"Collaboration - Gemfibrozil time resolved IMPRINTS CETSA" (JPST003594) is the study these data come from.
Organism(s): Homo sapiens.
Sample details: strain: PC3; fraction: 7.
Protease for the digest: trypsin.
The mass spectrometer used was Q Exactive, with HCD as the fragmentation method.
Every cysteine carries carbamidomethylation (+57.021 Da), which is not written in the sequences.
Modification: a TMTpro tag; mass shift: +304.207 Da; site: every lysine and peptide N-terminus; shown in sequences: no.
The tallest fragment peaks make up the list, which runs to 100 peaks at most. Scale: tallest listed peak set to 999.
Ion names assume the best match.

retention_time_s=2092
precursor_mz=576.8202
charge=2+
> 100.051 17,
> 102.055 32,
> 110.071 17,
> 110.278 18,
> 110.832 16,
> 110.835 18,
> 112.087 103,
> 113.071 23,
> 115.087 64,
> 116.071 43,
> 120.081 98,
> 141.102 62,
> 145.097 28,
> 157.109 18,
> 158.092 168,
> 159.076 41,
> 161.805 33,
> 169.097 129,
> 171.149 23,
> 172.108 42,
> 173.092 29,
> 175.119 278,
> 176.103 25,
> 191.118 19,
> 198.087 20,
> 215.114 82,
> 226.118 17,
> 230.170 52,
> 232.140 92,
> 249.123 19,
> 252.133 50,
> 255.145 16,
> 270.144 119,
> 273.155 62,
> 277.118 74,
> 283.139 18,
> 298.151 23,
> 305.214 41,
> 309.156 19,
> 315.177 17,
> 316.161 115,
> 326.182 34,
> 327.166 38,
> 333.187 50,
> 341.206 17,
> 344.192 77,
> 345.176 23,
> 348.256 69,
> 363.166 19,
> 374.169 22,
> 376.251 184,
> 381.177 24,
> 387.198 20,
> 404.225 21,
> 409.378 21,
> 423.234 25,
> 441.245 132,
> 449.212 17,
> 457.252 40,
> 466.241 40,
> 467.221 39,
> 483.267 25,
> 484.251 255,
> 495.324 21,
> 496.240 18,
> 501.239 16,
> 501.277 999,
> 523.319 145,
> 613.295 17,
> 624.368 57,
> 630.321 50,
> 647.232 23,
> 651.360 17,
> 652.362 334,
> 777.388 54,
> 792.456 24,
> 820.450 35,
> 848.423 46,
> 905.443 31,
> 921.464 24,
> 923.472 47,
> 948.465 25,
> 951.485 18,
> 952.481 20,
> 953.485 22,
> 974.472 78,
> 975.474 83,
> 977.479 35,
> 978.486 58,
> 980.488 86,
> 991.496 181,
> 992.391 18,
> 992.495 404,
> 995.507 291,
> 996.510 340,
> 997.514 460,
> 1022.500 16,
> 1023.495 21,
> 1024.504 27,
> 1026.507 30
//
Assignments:
m/z 175.119: y1 +R
m/z 232.140: y2 +G
m/z 333.187: y3 +T
m/z 404.225: y4 +A
m/z 501.277: y5 +P
m/z 630.321: y6 +E
m/z 777.388: y7 +F
m/z 376.251: b1 +A
m/z 523.319: b2 +F
m/z 652.362: b3 +E
m/z 820.450: b5 +PA
m/z 157.109: y1-18
m/z 158.092: y1-17
m/z 215.114: y2-17
m/z 315.177: y3-18
m/z 316.161: y3-17
m/z 387.198: y4-17
m/z 483.267: y5-18
m/z 484.251: y5-17
m/z 613.295: y6-17
m/z 348.256: a1
m/z 495.324: a2
m/z 624.368: a3
m/z 792.456: a5
m/z 141.102: int(PA-28)
m/z 145.097: int(AT-28)
m/z 159.076: int(TG)
m/z 169.097: int(PA)
m/z 173.092: int(AT)
m/z 249.123: int(FE-28)
m/z 252.133: int(PAT-18)
m/z 270.144: int(PAT)
m/z 277.118: int(FE)
m/z 327.166: int(PATG)
m/z 374.169: int(FEP)
m/z 102.055: E immonium
m/z 112.087: R-17 immonium
m/z 120.081: F immonium
m/z 305.214: intact tag
Plausible peptides:
1. AFEPATGR | very strong, 99%
PTMs: only the fixed ones
Chemical formula: C45[13C]7H82N12[15N]2O15
Calculated mass: 1151.6260 Da
Precursor mass error: -0.1 ppm
Share of listed intensity explained: 53%
From protein: 4-trimethylaminobutyraldehyde dehydrogenase (ALDH9A1, P49189)
Protein positions: 31-38
Measured neutral mass: 1151.626 Da
Residues the ladder does not order: none